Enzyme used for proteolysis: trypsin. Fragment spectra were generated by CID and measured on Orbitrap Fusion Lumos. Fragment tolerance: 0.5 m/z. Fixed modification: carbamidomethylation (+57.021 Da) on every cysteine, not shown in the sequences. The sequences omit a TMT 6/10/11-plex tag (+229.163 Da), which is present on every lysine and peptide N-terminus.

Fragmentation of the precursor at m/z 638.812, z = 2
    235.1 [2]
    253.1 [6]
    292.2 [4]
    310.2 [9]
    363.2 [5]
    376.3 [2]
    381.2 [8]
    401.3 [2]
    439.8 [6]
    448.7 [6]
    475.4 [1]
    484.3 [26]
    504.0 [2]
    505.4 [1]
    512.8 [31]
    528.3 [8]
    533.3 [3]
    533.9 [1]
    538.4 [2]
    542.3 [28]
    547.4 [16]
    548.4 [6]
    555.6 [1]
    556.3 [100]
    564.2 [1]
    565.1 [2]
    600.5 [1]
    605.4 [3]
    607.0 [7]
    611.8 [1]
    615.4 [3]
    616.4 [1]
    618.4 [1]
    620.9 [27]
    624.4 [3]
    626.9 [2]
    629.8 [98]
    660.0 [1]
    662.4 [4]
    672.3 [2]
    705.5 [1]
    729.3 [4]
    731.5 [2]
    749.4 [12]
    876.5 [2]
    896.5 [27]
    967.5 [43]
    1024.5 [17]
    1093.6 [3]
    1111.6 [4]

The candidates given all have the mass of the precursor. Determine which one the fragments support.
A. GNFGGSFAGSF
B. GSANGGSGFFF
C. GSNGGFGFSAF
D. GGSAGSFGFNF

Candidate A: GNFGGSFAGSF.

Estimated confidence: 99%
Peaks accounted for:
m/z 253.1: y2
m/z 310.2: y3
m/z 381.2: y4
m/z 528.3: y5
m/z 615.4: y6
m/z 729.3: y8
m/z 876.5: y9
m/z 401.3: b2
m/z 548.4: b3
m/z 605.4: b4
m/z 662.4: b5
m/z 749.4: b6
m/z 896.5: b7
m/z 967.5: b8
m/z 1024.5: b9
m/z 1111.6: b10
m/z 235.1: y2-H2O
m/z 292.2: y3-H2O
m/z 363.2: y4-H2O
m/z 731.5: b6-H2O
m/z 1093.6: b10-H2O
m/z 629.8: precursor-H2O²⁺
m/z 616.4: y6 M+1